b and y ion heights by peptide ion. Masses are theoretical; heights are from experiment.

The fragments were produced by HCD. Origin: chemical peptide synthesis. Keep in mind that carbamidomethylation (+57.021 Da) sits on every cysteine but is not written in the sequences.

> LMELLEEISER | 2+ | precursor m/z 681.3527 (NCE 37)
175.119 / 42 y1;
245.132 / 74 b2;
304.162 / 4 y2;
374.174 / 66 b3;
391.194 / 25 y3;
487.258 / 14 b4;
504.278 / 38 y4;
633.320 / 45 y5;
762.363 / 98 y6;
858.428 / 4 b7;
875.447 / 100 y7;
971.512 / 4 b8;
988.531 / 63 y8;
1117.573 / 76 y9;
1248.614 / 17 y10

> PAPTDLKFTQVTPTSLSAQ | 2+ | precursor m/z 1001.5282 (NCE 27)
147.076 / 59 y1;
169.097 / 23 b2;
218.114 / 31 y2;
266.150 / 2 b3;
305.146 / 25 y3;
367.198 / 5 b4;
418.230 / 12 y4;
482.225 / 21 b5;
486.263 / 15 b9^2;
505.262 / 14 y5;
550.293 / 1 b10^2;
595.309 / 18 b6;
606.309 / 3 y6;
650.351 / 5 b12^2;
698.877 / 2 b13^2;
703.362 / 100 y7;
704.378 / 61 y13^2;
723.404 / 14 b7;
749.401 / 3 b14^2;
792.917 / 4 b15^2;
804.410 / 46 y8;
849.459 / 3 b16^2;
870.472 / 13 b8;
892.975 / 2 b17^2;
903.478 / 6 y9;
917.483 / 4 y17^2;
928.494 / 2 b18^2;
971.520 / 12 b9;
1099.578 / 10 b10;
1198.647 / 24 b11;
1279.653 / 2 y12;
1299.694 / 37 b12;
1407.748 / 2 y13;
1520.832 / 3 y14

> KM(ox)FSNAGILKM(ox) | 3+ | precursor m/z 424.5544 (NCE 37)
166.053 / 54 y1;
276.138 / 20 b2;
294.148 / 100 y2;
407.232 / 83 y3;
423.206 / 17 b3;
510.238 / 12 b4;
520.316 / 12 y4;
577.338 / 24 y5;
624.281 / 46 b5;
752.340 / 7 b7

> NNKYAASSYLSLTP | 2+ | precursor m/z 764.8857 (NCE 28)
116.071 / 68 y1;
217.118 / 78 y2;
229.093 / 10 b2;
330.202 / 1 y3;
357.188 / 9 b3;
375.182 / 1 b7^2;
417.234 / 1 y4;
500.230 / 12 b9^2;
520.251 / 16 b4;
556.772 / 22 b10^2;
591.289 / 100 b5;
600.288 / 32 b11^2;
656.830 / 8 b12^2;
662.326 / 23 b6;
707.354 / 65 b13^2;
707.864 / 36 y13^2;
749.358 / 10 b7;
836.390 / 12 b8;
999.453 / 20 b9;
1112.537 / 20 b10;
1199.569 / 18 b11;
1312.653 / 15 b12;
1413.701 / 14 b13;
1414.721 / 8 y13

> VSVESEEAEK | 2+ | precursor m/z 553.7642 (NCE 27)
147.113 / 4 y1;
187.108 / 53 b2;
276.155 / 3 y2;
286.176 / 4 b3;
347.193 / 6 y3;
415.219 / 6 b4;
460.714 / 28 y8^2;
476.235 / 6 y4;
504.230 / 5 y9^2;
605.278 / 8 y5;
692.310 / 69 y6;
821.352 / 100 y7;
920.421 / 90 y8;
1007.453 / 81 y9

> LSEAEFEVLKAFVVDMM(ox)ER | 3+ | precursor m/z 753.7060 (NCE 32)
175.119 / 36 y1;
201.123 / 100 b2;
304.162 / 6 y2;
330.166 / 23 b3;
398.670 / 5 y6^2;
401.203 / 22 b4;
530.246 / 11 b5;
582.237 / 48 y4;
621.305 / 27 y10^2;
677.314 / 6 b6;
677.846 / 20 y11^2;
697.264 / 64 y5;
727.381 / 18 y12^2;
791.902 / 23 y13^2;
796.333 / 84 y6;
865.436 / 50 y14^2;
895.401 / 60 y7;
905.425 / 12 b8;
929.958 / 56 y15^2;
965.476 / 64 y16^2;
978.478 / 36 b17^2;
1018.509 / 12 b9;
1029.997 / 67 y17^2;
1042.470 / 85 y8;
1043.000 / 13 b18^2;
1073.513 / 96 y18^2;
1113.507 / 88 y9;
1217.641 / 14 b11;
1241.602 / 45 y10;
1354.686 / 17 y11

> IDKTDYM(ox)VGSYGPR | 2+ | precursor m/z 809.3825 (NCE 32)
175.119 / 7 y1;
229.118 / 13 b2;
272.172 / 8 y2;
329.193 / 23 y3;
357.213 / 18 b3;
442.197 / 3 b7^2;
458.261 / 37 b4;
492.257 / 16 y4;
523.242 / 2 y9^2;
573.288 / 29 b5;
579.289 / 20 y5;
636.310 / 100 y6;
695.327 / 77 y12^2;
735.378 / 68 y7;
752.840 / 43 y13^2;
882.414 / 42 y8;
1045.477 / 46 y9;
1160.504 / 59 y10;
1261.552 / 74 y11;
1389.647 / 4 y12;
1504.674 / 2 y13

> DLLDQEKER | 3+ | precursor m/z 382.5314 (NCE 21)
229.118 / 9 b2;
345.182 / 4 y5^2;
402.696 / 24 y6^2;
432.257 / 1 y3;
459.238 / 100 y7^2;
515.780 / 2 y8^2;
561.299 / 2 y4;
689.358 / 2 y5;
804.385 / 1 y6

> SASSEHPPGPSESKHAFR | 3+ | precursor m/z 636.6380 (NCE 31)
159.076 / 13 b2;
175.119 / 7 y1;
246.108 / 2 b3;
265.645 / 13 y4^2;
322.187 / 2 y2;
373.209 / 7 y6^2;
393.224 / 6 y3;
529.773 / 6 y9^2;
530.283 / 18 y4;
558.283 / 4 y10^2;
599.242 / 14 b6;
606.810 / 16 y11^2;
655.336 / 100 y12^2;
658.378 / 2 y5;
723.865 / 7 y13^2;
745.410 / 5 y6;
831.903 / 8 y15^2;
850.369 / 2 b9;
875.419 / 28 y16^2;
910.937 / 5 y17^2;
961.485 / 2 y8;
1163.496 / 2 b12;
1212.612 / 5 y11;
1250.528 / 2 b13;
1309.665 / 3 y12